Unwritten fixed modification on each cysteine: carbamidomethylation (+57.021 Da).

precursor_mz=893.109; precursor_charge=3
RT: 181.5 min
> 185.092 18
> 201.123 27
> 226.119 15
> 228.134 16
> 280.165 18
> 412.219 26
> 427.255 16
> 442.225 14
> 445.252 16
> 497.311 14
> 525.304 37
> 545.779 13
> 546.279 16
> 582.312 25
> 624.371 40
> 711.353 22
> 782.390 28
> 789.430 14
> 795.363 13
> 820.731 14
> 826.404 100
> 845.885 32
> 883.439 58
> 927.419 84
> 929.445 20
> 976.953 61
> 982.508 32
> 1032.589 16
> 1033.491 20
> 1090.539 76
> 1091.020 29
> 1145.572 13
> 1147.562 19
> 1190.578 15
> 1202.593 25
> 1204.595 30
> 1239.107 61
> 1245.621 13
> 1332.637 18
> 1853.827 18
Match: TVPSLNLVYTEEEGYVTAEHAQAR, probability 0.99
Calculated monoisotopic mass: 2676.3031 Da | Explained intensity: 72% | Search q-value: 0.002 | Neutral mass: 2676.305 Da | Order not fixed by the main ion series: T1-V2, S4-N6, A21-R24
Peak labels:
y4+: 445.25
y5+ +H: 582.31
y6+ +E: 711.35
y7+ +A: 782.39
y8+ +T: 883.44
y8++: 442.23
y9+ +V: 982.51
y10+ +Y: 1145.57
y11+ +G: 1202.59
y14++ +EEE: 795.36
y15++ +T: 845.89
y16+ +Y: 1853.83
y16++: 927.42
y17++ +V: 976.95
y18++ +L: 1033.49
y21++ +SLN: 1190.58
y22++ +P: 1239.11
y22+++: 826.40
b2+ +TV: 201.12
b3-H2O+: 280.17
int. PS: 185.09
int. LN: 228.13
int. PSLN: 412.22
int. PSLNL: 525.30
int. PSLNLV: 624.37

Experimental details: Proteins were proteolysed with trypsin. MS instrument: Q Exactive | fragmentation: HCD.